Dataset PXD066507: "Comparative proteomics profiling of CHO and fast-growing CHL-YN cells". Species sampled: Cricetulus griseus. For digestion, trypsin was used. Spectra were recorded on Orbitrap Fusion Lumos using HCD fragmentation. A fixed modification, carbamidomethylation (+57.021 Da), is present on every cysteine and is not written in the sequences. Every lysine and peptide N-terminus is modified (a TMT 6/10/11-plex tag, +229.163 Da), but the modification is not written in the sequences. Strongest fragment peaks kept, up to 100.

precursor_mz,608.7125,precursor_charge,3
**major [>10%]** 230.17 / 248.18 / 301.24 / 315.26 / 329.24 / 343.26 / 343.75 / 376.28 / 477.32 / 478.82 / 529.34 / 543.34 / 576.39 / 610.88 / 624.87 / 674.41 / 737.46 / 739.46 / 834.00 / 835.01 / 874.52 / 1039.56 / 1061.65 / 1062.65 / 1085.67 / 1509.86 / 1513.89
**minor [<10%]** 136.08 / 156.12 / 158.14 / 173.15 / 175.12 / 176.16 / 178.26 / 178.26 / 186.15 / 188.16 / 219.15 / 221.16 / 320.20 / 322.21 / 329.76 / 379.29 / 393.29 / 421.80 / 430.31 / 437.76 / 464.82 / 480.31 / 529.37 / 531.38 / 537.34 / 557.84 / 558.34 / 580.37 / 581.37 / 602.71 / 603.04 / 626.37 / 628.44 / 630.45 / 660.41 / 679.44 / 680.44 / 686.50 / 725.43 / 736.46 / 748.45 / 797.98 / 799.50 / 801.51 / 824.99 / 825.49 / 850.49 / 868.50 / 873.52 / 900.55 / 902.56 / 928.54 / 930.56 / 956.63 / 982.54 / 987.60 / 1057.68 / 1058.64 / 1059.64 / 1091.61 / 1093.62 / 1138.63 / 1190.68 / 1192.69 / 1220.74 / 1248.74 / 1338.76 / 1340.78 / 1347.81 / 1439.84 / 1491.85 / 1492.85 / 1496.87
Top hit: VKVGNEYVTK (firm)
Chemical formula: C75[13C]12H145N16[15N]3O22; Mass error: +1.7 ppm; Matched intensity: 44%; Bonds covered: 9 of 9; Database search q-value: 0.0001; Order taken from the database: none
Peaks accounted for: 376.28 is y1 | 477.32 is y2 | 576.39 is y3 | 739.46 is y4 | 868.50 is y5 | 982.54 is y6 | 1039.56 is y7 | 1138.63 is y8 | 748.45 is y9++ | 329.24 is b1 | 686.50 is b2 | 343.75 is b2++ | 393.29 is b3++ | 421.80 is b4++ | 956.63 is b5 | 478.82 is b5++ | 1085.67 is b6 | 543.34 is b6++ | 1248.74 is b7 | 624.87 is b7++ | 1347.81 is b8 | 674.41 is b8++ | 850.49 is y5-H2O | 301.24 is a1 | 1057.68 is a6 | 1220.74 is a7 | 602.71 is p-H2O+++ | 603.04 is p-NH3+++ | 136.08 is Imm-Y | 230.17 is cleaved tag